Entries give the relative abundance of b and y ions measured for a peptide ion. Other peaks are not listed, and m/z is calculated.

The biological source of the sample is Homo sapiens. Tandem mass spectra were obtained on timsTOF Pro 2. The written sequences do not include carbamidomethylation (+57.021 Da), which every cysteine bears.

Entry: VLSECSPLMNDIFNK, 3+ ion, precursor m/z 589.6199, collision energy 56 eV
213.160 436 b2
261.156 894 y2
261.158 697 y4^2
300.192 591 b3
408.224 999 y3
429.234 520 b4
521.308 929 y4
546.281 471 y9^2
589.265 176 b5
636.335 647 y5
676.297 535 b6
734.334 429 y12^2
750.378 788 y6
773.350 520 b7
881.419 169 y7
886.434 317 b8
994.503 253 y8
1091.555 443 y9
1178.587 281 y10

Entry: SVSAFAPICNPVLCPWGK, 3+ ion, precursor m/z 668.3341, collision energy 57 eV
187.108 343 b2
204.134 55 y2
274.140 325 b3
380.694 435 y6^2
390.214 435 y3
478.755 638 y8^2
487.266 999 y4
492.245 392 b5
563.282 282 b6
647.297 502 y5
720.860 392 y12^2
756.379 613 y13^2
760.381 631 y6
859.449 417 y7
956.502 515 y8
958.482 239 y17^2
1070.545 294 y9
1230.576 129 y10
1343.660 55 y11
1440.713 55 y12